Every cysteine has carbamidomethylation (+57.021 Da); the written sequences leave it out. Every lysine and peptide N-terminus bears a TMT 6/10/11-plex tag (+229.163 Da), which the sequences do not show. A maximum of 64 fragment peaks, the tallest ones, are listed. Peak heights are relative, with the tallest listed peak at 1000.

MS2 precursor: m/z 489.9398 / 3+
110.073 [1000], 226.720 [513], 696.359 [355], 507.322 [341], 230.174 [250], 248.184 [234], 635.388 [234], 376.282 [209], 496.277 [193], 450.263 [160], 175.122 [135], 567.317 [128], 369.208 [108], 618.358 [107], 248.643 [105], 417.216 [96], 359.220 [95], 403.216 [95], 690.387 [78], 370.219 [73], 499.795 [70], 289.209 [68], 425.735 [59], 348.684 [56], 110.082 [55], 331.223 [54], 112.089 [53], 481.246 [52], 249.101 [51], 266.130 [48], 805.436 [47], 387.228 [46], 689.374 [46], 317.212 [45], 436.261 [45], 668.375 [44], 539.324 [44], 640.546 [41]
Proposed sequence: EHAEHQMK [confident, 99%]
Mods: only the fixed ones; Explained intensity: 63%; Bond coverage: 7 of 7; Precursor neutral mass: 1466.798 Da; Stretches of unproven order: none
Peak identities: 110.07 (H immonium), 230.17 (intact tag), 248.64 (b2(2+)), 266.13 (int(HQ)), 331.22 (a1), 348.68 (b4(2+)), 359.22 (b1), 376.28 (y1), 417.22 (b5(2+)), 481.25 (b6(2+)), 496.28 (b2), 507.32 (y2), 539.32 (a3), 567.32 (b3), 618.36 (y3-NH3), 635.39 (y3), 668.38 (a4), 696.36 (b4)

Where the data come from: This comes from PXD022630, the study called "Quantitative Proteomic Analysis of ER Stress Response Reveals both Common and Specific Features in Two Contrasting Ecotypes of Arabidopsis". The sample was obtained from Arabidopsis thaliana. Conditions of this sample: material: whole seedlings. Protease for the digest: trypsin. Acquisition: HCD on Q Exactive.